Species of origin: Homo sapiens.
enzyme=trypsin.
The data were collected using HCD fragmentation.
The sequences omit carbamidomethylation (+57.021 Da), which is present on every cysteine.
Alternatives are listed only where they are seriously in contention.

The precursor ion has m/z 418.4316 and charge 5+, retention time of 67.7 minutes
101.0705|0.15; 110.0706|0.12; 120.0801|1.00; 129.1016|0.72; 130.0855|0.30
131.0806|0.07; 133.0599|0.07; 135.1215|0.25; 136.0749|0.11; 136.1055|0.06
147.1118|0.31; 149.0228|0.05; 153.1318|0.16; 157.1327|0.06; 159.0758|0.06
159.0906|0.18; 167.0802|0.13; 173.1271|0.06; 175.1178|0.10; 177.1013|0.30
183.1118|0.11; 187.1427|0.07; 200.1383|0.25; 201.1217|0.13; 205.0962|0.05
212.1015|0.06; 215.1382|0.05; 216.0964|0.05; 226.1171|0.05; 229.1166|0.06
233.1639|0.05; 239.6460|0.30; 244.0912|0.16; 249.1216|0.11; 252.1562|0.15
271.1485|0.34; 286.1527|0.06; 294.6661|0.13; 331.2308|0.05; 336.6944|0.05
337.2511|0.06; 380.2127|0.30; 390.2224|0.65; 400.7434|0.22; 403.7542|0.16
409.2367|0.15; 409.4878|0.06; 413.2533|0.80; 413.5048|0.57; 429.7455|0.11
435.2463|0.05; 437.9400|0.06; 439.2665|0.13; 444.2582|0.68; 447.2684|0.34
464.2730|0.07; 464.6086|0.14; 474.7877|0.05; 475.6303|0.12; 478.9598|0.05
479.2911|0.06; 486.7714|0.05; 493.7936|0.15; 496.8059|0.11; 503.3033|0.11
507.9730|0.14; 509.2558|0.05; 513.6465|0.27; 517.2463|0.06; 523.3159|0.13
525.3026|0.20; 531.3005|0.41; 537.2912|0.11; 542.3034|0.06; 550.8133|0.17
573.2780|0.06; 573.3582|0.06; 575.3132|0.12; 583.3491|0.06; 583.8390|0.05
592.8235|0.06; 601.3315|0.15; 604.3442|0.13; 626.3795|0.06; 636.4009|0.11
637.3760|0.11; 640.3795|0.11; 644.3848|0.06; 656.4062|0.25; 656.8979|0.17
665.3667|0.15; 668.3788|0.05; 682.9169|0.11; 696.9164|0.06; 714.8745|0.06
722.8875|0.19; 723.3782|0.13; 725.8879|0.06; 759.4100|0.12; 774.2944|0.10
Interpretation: RNFILDQTNVSAAAQRRK
P(correct): 0.99
Mods: none
Monoisotopic mass: 2087.1348 Da
Mass error: -6.3 ppm
Taxon: Homo sapiens
Observed mass: 2087.122 Da
Order not shown by the fragments: R1-N2, F3-I4, A12-R17
Assignments:
120.0801  F immonium
129.1016  y1-H2O
444.2582  y8 2+
390.2224  a3
531.3005  b4
271.1485  b2
147.1118  y1
130.0855  y1-NH3
380.2127  b6 2+
400.7434  y7 2+
722.8875  y13 2+
550.8133  y10 2+
101.0705  Q immonium
665.3667  y12 2+
601.3315  y11 2+
493.7936  y9 2+
759.4100  b6
503.3033  a4
542.3034  y10-NH3 2+
592.8235  y11-NH3 2+
626.3795  b5-H2O
644.3848  b5